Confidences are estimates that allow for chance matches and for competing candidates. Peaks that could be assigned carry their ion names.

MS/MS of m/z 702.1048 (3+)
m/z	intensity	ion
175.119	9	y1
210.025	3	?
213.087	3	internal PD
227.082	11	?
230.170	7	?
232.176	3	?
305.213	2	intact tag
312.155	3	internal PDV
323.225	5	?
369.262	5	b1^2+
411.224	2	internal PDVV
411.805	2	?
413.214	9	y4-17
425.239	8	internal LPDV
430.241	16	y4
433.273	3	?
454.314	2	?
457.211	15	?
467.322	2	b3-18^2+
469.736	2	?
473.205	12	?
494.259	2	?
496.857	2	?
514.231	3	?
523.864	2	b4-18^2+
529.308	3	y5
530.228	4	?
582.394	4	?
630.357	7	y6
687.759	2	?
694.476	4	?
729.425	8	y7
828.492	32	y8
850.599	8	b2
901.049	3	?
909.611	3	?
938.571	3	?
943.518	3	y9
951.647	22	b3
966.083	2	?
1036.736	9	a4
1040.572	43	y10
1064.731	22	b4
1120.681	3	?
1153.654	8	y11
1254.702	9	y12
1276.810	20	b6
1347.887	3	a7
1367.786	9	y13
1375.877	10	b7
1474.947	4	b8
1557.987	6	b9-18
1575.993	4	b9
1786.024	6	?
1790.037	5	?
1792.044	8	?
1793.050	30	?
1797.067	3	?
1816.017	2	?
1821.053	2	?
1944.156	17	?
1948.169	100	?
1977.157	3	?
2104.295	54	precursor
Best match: (tmtpro)-K(tmtpro)LTLPDVVTVPGTR 99%
Chemical formula: C83[13C]14H168N20[15N]4O26
Share of listed intensity explained: 56%
Bonds covered: 11 of 13
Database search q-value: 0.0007
Measured neutral mass: 2103.293 Da
Residues whose order the peaks leave open: P11-T13

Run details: Proteins were subjected to digestion with trypsin. Data were collected on Orbitrap Exploris 480. Charge deconvolution was applied to those fragments whose charge was readable.